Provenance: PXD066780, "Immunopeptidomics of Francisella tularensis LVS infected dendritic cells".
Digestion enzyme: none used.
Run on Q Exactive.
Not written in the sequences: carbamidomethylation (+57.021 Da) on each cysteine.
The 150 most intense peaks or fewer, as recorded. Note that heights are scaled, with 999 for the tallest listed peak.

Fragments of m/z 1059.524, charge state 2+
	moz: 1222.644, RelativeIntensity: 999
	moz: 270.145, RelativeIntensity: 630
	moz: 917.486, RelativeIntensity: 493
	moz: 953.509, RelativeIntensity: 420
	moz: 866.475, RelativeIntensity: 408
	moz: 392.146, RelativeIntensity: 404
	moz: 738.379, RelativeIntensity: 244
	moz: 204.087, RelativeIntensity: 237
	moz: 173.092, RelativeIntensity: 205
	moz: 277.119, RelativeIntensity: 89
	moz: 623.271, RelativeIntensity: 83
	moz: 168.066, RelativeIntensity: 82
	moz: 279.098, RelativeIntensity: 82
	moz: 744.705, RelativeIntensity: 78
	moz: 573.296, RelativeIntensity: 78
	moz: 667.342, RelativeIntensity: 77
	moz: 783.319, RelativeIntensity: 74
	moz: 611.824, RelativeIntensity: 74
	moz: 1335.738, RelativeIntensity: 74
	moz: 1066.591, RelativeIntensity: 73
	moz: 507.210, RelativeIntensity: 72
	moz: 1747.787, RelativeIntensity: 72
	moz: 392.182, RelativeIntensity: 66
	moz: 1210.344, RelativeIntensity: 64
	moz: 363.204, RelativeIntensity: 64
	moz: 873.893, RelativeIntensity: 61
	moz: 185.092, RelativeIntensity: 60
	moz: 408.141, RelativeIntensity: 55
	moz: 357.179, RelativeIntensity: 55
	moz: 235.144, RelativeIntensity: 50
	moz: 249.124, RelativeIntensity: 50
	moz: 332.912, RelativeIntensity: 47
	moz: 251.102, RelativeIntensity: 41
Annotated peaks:
173.092  y2+
185.092  internal PS
249.124  a2+
251.102  internal DY-CO
270.145  y3+
277.119  b2+
279.098  internal DY
357.179  y4+
392.146  b3+
392.182  internal YVE
408.141  internal EDY
507.210  internal EDYV
611.824  y13++
738.379  y8-NH3+
783.319  b6+
1222.644  y13+
1335.738  y14+
ID: FEDYVELPPSVSQAAKSPPG (very likely)
PTMs: none | Chemical formula: C96H144N22O32 | Cleavages seen: 7 of 19 | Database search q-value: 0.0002 | From protein: Cytokine receptor common subunit beta (Csf2rb, P26955) | Taxon: Mus musculus